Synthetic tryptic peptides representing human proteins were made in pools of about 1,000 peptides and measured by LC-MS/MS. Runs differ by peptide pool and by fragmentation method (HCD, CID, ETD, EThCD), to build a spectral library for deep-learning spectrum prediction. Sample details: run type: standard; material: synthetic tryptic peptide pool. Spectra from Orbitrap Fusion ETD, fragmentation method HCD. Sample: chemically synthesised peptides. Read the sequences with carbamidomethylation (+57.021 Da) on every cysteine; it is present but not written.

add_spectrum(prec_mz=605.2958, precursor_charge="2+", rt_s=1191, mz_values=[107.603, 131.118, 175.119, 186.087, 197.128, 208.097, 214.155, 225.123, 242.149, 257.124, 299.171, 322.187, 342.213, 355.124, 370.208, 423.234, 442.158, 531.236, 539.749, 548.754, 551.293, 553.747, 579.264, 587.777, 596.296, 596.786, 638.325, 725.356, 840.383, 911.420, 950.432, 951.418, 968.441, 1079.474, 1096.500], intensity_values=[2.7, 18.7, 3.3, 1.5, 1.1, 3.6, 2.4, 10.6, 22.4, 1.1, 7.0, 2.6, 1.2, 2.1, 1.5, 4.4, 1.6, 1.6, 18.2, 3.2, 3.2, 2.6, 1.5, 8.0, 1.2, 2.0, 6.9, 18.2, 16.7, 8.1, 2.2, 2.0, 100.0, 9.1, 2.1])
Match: LQGADSSQTFR (very high)
Modified residues: none
Calculated mass: 1208.5786 Da
Precursor mass error: -1.3 ppm
Intensity explained: 85%
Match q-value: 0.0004
Neutral mass: 1208.577 Da
Residues whose order the peaks leave open: none
What each peak is: 175.119: y1 | 186.087: int(QG) | 214.155: a2 | 225.123: b2-NH3 | 242.149: b2 | 257.124: int(QGA) | 299.171: b3 | 322.187: y2 | 342.213: a4 | 370.208: b4 | 423.234: y3 | 539.749: y10-H2O^2 | 548.754: y10^2 | 551.293: y4 | 596.296: parent-H2O^2 | 596.786: parent-NH3^2 | 638.325: y5 | 725.356: y6 | 840.383: y7 | 911.420: y8 | 950.432: y9-H2O | 951.418: y9-NH3 | 968.441: y9 | 1079.474: y10-NH3 | 1096.500: y10